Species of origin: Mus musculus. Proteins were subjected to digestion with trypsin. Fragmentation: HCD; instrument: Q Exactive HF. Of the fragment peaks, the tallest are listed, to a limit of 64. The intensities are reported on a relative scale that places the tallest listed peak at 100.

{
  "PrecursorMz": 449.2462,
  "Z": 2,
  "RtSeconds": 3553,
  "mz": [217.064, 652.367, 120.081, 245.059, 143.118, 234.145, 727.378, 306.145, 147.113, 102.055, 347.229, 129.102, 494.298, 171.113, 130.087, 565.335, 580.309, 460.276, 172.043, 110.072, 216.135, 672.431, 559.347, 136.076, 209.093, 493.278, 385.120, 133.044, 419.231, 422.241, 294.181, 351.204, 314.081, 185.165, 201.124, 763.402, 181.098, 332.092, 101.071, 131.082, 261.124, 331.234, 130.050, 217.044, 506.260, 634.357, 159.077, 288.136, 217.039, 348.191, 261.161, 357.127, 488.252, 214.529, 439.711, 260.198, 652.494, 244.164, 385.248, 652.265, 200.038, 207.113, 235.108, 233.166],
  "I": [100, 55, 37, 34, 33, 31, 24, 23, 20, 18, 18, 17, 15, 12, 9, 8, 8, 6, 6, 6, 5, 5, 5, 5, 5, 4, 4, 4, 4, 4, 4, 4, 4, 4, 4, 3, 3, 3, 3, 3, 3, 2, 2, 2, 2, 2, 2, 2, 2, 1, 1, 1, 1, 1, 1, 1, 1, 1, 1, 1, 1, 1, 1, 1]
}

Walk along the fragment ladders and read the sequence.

The neutral mass calculated from the precursor m/z 449.2462 and charge 2+ is 896.478 Da.

y series, read from the C-terminus, beginning at water plus a proton (19.018):
y1 147.113: +128.095 = K
y2 294.181: +147.068 = F
y3 351.204: +57.023 = G
y4 422.241: +71.037 = A
y5 493.278: +71.037 = A
y6 580.309: +87.031 = S
y7 727.378: +147.069 = F
Step from the last y ion to MH+: 170.11 = a gap consistent with A + V, or G + L/I

Together the steps give [170.11 Da]FSAAGFK, with each open stretch written as its mass.

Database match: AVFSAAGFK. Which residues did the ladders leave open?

The gap of 170.11 is AV, calculated 170.106.
Its calculated mass is 896.476 Da, and the precursor gives 896.478.

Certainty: very high
Interpreted peaks:
120.08,Imm-F
129.10,y1-H2O
130.09,y1-NH3
143.12,a2
147.11,y1
171.11,b2
288.14,int(FSA-H2O)
294.18,y2
306.15,int(FSA)
351.20,y3
422.24,y4
493.28,y5
580.31,y6
727.38,y7